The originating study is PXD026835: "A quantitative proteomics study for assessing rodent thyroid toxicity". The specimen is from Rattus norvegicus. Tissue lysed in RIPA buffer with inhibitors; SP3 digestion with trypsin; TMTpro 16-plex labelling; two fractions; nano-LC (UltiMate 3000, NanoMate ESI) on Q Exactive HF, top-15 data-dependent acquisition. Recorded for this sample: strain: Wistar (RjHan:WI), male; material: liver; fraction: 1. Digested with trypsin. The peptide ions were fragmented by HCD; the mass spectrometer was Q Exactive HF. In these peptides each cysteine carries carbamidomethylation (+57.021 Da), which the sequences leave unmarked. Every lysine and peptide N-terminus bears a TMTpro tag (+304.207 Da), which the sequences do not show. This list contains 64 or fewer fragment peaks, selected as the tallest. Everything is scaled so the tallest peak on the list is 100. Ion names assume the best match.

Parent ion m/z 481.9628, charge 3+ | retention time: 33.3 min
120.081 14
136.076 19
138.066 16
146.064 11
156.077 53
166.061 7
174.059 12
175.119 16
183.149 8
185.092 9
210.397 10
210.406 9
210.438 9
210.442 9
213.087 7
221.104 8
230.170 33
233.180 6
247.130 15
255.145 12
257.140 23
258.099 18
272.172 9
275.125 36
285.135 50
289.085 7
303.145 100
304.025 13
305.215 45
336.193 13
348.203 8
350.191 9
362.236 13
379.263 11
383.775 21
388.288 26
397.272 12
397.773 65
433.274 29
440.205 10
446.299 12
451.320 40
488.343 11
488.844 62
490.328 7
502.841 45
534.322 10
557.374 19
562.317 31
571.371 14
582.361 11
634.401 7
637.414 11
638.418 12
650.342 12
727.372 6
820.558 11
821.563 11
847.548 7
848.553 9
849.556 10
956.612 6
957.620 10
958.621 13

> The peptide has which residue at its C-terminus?
F (phenylalanine).

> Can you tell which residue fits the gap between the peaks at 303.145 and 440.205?
The spacing of 137.060 matches histidine (H), whose residue mass is 137.059.

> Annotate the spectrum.
ion	m/z
immonium F	120.081
y2-H2O	285.135
y2	303.145
cleaved tag	305.215
internal-PIH	348.203
b1	362.236
b2^2	397.773
y3	440.205
b3^2	446.299
b4^2	502.841
b5^2	571.371
y5	650.342

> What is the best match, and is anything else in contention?
GKPIHHF (95%)

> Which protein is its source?
Alcohol dehydrogenase 1 (Adh1, P06757), residues 136 to 142; number of other genes with the same peptide: 3.

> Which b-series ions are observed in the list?
b1, b2, b3, b4 and b5.

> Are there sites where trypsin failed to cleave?
Zero.

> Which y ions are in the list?
y2, y3 and y5.